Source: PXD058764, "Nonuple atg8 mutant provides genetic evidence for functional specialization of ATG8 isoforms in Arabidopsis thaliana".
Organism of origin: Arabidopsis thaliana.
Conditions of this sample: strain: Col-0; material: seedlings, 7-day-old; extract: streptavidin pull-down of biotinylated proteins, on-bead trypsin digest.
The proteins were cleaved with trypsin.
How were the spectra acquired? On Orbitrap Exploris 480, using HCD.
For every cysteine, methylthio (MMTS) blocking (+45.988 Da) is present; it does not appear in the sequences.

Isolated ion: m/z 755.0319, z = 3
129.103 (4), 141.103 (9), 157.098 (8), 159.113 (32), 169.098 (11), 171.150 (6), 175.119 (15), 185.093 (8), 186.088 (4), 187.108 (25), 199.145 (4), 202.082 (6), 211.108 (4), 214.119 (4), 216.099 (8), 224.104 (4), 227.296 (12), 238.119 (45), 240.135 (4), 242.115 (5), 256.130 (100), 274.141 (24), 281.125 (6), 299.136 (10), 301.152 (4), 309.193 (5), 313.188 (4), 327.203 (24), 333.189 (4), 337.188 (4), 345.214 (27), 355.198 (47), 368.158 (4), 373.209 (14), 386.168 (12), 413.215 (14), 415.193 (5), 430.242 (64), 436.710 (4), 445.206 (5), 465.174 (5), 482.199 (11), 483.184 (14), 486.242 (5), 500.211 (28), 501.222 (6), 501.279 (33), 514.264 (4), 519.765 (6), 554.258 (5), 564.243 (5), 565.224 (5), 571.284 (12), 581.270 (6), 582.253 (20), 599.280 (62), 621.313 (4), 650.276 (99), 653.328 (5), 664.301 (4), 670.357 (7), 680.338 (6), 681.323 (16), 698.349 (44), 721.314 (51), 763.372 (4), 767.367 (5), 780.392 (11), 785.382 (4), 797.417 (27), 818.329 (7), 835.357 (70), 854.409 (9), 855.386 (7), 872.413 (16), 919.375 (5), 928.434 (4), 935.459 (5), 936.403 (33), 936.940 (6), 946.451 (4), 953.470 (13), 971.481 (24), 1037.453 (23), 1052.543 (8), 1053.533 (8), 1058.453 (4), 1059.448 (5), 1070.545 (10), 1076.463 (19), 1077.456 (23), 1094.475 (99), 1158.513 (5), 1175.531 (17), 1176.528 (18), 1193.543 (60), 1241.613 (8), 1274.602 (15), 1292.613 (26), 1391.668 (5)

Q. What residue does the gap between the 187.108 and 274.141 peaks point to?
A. Gap 87.033: serine (S), residue mass 87.032.

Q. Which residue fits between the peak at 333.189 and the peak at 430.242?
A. The interval measures 97.053 and matches proline (P), residue mass 97.053.

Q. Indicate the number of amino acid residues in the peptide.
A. The peptide is 23 residues long.

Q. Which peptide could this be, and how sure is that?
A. VSSVPSNSNVVVGTTNACAPSAR (95%)

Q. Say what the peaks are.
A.
129.10,internal VG-CO
157.10,internal VG
159.11,a2
169.10,b2-H2O
171.15,internal VV-CO
175.12,y1
185.09,internal PS
186.09,internal NA
187.11,b2
199.15,internal VV
202.08,internal SN
214.12,internal NV
216.10,internal TN
256.13,b3-H2O
274.14,b3
281.13,internal PSN-H2O
299.14,internal PSN
301.15,internal SNV
313.19,internal NVV
333.19,y3
345.21,a4
355.20,b4-H2O
373.21,b4
386.17,internal PSNS
413.22,y4-NH3
415.19,internal NSNV
430.24,y4
500.21,internal PSNSN
501.28,y5
599.28,internal PSNSNV
650.28,y6
653.33,b7-H2O
721.31,y7
818.33,y8-NH3
835.36,y8
854.41,b9-H2O
855.39,b9-NH3
872.41,b9
919.38,y9-NH3
936.40,y9
936.94,y19-H2O++
953.47,b10-H2O
971.48,b10
1037.45,y10
1052.54,b11-H2O
1053.53,b11-NH3
1070.55,b11
1076.46,y11-H2O
1077.46,y11-NH3
1094.48,y11
1175.53,y12-H2O
1176.53,y12-H2O isotope
1193.54,y12
1274.60,y13-H2O
1292.61,y13

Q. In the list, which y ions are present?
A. y1, y3, y4, y5, y6, y7, y8, y9, y10, y11, y12 and y13.